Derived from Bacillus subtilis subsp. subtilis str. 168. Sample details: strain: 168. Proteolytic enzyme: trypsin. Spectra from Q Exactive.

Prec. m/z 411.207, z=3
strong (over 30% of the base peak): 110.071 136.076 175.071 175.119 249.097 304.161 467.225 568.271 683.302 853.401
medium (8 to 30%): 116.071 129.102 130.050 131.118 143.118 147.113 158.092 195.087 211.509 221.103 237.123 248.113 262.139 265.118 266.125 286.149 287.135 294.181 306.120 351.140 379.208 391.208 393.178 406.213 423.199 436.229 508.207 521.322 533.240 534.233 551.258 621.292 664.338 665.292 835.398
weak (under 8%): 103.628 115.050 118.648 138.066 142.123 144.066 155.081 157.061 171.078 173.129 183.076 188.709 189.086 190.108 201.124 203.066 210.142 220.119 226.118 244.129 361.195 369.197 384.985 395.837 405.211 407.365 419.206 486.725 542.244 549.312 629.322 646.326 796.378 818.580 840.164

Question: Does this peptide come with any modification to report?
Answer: Nope.

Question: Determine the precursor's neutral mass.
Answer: The calculation (m/z − 1.00728) × 3 returns 1230.599 Da.

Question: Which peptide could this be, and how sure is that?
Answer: LQHGLDTYER (prob. 99%)

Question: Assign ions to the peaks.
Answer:
* 110.071 = H immonium
* 136.076 = Y immonium
* 158.092 = y1-17
* 175.119 = y1
* 190.108 = b3^2+
* 195.087 = int(HG)
* 237.123 = int(TY-28)
* 265.118 = int(TY)
* 266.125 = int(QH)
* 286.149 = y2-18
* 287.135 = y2-17
* 304.161 = y2
* 361.195 = b3-18
* 379.208 = b3
* 419.206 = b4-17
* 423.199 = int(HGLD)
* 436.229 = b4
* 467.225 = y3
* 486.725 = y8-18^2+
* 521.322 = a5
* 549.312 = b5
* 568.271 = y4
* 646.326 = b6-18
* 664.338 = b6
* 665.292 = y5-18
* 683.302 = y5
* 796.378 = y6
* 835.398 = y7-18
* 853.401 = y7

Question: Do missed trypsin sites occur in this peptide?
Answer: No missed sites.

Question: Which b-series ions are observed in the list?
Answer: b3, b4, b5 and b6.

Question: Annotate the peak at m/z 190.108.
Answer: It is b3^2+ at m/z 190.108: the first 3 residues (LQH), charge 2+.